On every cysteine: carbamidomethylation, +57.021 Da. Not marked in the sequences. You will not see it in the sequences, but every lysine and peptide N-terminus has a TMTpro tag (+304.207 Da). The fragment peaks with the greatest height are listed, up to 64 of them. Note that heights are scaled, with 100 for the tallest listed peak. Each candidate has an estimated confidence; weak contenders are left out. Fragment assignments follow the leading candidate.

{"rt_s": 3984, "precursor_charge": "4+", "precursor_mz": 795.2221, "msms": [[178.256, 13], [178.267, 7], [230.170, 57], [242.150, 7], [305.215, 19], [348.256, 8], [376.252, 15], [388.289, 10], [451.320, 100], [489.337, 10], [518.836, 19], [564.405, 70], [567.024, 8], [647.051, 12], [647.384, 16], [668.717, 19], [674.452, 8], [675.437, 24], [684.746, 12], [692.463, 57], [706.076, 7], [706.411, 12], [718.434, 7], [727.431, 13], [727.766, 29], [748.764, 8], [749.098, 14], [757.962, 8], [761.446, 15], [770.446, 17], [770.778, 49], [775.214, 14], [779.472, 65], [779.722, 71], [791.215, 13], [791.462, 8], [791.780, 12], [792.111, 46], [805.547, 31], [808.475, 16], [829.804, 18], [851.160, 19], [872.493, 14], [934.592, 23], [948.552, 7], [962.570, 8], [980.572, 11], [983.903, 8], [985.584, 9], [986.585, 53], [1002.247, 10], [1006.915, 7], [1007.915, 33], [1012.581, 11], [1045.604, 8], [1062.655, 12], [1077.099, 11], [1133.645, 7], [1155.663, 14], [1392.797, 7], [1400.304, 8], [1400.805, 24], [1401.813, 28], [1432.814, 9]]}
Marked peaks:
451.32 y1
564.41 y2
692.46 y3
805.55 y4
934.59 y5
1062.66 y6
1401.81 y15(2+)
376.25 b1
489.34 b2
518.84 b4(2+)
706.08 b10(3+)
748.76 b11(3+)
791.78 b12(3+)
674.45 y3-H2O
675.44 y3-NH3
1392.80 y15-H2O(2+)
348.26 a1
305.22 tag ion
706.41 b10(3+) iso1
749.10 b11(3+) iso1
Best candidate: ALKDEEKM(+15.99)ELQEIQLK [99%]
PTMs: oxidation on M8 | Calculated mass: 3176.8473 Da | Cleavages seen: 9 of 15 | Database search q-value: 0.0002 | Precursor neutral mass: 3176.859 Da | Stretches of unproven order: K3-D4, E5-L10

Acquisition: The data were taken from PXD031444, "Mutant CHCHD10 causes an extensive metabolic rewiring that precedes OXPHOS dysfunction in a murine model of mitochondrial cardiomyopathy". Sample source (organism): Mus musculus. Experimental condition: material: heart. Proteins were proteolysed with trypsin. Instrument: Orbitrap Fusion Lumos, HCD.